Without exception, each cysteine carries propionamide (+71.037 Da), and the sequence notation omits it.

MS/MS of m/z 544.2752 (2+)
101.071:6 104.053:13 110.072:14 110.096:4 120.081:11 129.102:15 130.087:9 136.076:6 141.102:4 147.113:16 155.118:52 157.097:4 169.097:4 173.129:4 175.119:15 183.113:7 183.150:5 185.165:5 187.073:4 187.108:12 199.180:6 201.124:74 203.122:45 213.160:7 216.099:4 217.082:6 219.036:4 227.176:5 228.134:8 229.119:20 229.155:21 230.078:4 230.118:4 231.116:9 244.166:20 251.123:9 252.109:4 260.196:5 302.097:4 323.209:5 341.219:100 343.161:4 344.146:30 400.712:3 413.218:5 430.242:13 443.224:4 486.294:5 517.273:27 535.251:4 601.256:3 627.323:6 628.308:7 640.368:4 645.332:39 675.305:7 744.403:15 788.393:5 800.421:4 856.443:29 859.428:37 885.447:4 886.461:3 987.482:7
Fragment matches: 101.071 = immonium Q, 175.119 = y1, 201.124 = a2, 229.119 = b2, 343.161 = internal DVQ, 344.146 = b3, 413.218 = y4-17, 430.242 = y4, 517.273 = y5, 627.323 = y6-18, 628.308 = y6-17, 645.332 = y6, 744.403 = y7, 859.428 = y8
Call: DIDVQSPSAR, probability 0.99
Theoretical neutral mass: 1086.5306 Da
Precursor error: +4.9 ppm
Share of listed intensity explained: 36%
Bonds covered: 6 of 9
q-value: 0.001
Precursor neutral mass: 1086.536 Da
Residues whose order the peaks leave open: D1-I2, P7-A9

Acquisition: The digest was prepared with trypsin. MS/MS acquired on Q Exactive.